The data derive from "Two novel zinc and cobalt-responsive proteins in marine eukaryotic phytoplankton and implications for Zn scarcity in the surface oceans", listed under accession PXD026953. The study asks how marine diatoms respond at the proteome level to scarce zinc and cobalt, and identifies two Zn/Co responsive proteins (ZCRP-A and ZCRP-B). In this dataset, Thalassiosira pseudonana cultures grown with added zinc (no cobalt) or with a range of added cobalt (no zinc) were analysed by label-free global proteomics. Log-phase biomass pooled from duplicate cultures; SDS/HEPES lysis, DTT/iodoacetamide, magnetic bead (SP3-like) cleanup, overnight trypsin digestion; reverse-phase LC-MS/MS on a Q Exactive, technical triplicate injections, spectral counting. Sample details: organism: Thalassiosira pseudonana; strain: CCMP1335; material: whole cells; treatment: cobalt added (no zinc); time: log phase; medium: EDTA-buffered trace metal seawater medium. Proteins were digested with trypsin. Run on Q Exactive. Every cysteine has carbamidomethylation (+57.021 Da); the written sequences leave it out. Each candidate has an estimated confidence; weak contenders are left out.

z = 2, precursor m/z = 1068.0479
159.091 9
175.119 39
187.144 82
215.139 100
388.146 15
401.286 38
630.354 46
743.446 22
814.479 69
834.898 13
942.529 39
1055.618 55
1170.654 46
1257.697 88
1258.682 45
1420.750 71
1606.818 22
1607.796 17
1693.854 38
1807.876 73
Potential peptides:
1) TLIGGSGEYSDLQAINDLLR (prob. 99%)
Error: -4.4 ppm
Intensity explained: 89%
Precursor neutral mass: 2134.081 Da
Marked peaks:
y(1) 175.119
a(2) 187.144
b(2) 215.139
y(3) 401.286
y(5) 630.354
y(6) 743.446
y(7) 814.479
y(8) 942.529
y(9) 1055.618
y(10) 1170.654
y(11) 1257.697
y(12) 1420.750
y(14) 1606.818
y(15) 1693.854
y(17) 1807.876